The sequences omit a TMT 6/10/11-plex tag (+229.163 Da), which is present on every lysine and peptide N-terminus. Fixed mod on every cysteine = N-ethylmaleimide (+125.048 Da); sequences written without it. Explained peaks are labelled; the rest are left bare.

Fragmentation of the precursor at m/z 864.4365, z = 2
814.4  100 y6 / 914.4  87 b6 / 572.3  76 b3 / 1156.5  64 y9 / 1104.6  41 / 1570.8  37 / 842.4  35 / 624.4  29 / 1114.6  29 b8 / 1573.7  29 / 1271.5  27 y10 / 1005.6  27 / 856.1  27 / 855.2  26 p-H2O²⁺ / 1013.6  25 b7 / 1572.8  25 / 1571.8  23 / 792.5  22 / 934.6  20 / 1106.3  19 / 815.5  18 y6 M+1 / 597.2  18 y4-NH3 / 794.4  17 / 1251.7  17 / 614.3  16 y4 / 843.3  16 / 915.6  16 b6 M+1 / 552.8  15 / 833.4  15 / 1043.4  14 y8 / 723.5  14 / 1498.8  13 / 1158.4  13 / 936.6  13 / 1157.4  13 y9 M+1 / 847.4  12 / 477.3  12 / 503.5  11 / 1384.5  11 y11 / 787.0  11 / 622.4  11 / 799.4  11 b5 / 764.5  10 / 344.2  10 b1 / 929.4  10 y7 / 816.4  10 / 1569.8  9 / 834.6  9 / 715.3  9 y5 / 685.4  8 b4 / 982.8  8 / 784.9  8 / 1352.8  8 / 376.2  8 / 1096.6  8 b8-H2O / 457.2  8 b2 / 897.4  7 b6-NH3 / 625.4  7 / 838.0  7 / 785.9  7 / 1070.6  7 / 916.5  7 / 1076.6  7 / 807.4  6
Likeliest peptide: NIDINDVTPNCR - near certain, 99%
Calculated mass: 1726.8511 Da
Error: +4.2 ppm
Share of listed intensity explained: 49%
Cleavages seen: 8 of 11
Measured neutral mass: 1726.858 Da

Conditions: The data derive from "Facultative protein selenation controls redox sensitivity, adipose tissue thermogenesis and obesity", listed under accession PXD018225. The biological source of the sample is Mus musculus. Proteins were cut into peptides with trypsin. The peptide ions were fragmented by CID; the mass spectrometer was LTQ Orbitrap Velos. Low-resolution MS/MS; allow 0.5 m/z on fragment masses.